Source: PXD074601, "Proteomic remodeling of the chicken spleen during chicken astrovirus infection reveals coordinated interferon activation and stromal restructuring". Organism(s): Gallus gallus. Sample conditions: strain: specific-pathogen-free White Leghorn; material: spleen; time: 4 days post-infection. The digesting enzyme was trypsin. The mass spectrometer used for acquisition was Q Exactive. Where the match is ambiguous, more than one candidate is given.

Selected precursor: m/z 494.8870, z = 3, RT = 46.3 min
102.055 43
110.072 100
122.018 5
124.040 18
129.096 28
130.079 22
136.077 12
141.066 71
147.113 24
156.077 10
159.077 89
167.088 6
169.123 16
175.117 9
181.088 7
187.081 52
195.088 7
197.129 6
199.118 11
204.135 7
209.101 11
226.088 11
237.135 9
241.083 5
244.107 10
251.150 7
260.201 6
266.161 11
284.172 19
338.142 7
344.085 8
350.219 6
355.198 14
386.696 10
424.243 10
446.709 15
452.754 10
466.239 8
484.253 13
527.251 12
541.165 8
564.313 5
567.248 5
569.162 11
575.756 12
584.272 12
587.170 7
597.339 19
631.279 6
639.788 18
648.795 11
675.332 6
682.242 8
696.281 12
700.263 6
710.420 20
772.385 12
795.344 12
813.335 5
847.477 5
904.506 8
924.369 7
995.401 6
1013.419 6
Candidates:
* GEENC[Methylthio]GHLIEAHK (99%)
Error: +0.0 ppm
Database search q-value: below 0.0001
Protein match: Cytochrome c oxidase copper chaperone (COX17, A0A8V1A1N4)
Protein positions: 71-83
Organism: Gallus gallus
Labelled peaks: imm(E) (102.055); imm(H) (110.072); y1 (147.113); a2 (159.077); internal GH (195.088); internal HL (251.150); y2-H2O (266.161); y2 (284.172); internal C[Methylthio]GH (344.085); y7++ (424.243); y8++ (452.754); y4-H2O (466.239); y4 (484.253); y9++ (527.251); y10-NH3++ (575.756); y10++ (584.272); y5 (597.339); y11-H2O++ (639.788); y11++ (648.795); y6 (710.420); y7 (847.477); y8 (904.506)